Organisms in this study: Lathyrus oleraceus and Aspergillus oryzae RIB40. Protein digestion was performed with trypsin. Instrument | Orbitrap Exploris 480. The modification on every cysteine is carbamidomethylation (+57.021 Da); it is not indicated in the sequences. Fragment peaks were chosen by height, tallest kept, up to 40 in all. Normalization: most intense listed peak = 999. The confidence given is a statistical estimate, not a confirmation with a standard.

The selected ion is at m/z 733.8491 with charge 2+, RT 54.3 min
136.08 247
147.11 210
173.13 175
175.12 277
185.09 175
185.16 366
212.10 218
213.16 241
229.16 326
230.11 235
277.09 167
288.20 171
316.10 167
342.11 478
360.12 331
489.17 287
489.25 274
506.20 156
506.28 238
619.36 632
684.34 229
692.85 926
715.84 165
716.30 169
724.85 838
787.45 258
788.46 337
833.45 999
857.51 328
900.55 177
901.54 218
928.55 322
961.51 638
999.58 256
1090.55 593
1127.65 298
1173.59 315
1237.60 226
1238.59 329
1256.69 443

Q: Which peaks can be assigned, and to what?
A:
| m/z | ion |
|---|---|
| 833.45 | y6 |
| 724.85 | precursor-H2O++ |
| 961.51 | y7 |
| 619.36 | y4 |
| 1090.55 | y8 |
| 360.12 | b3-NH3 |
| 1238.59 | y9 iso1 |
| 1173.59 | y9-CH4SO |
| 489.17 | b4-NH3 |
| 175.12 | y1 |
| 489.25 | y3-NH3 |
| 506.28 | y3 |
| 230.11 | b2 |
| 1237.60 | y9 |
| 212.10 | b2-H2O |
| 288.20 | y2 |
| 716.30 | b6-NH3 |
| 277.09 | internal M(+15.99)E |
| 506.20 | b4 |

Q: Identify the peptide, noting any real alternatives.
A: QTM(+15.99)EQVDLW(+31.99)LR
Probability correct: 90%

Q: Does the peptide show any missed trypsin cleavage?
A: Zero.

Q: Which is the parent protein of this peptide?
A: Dipeptidase (AO090023000428, Q2UHJ0, Aspergillus oryzae), residues 81 to 91.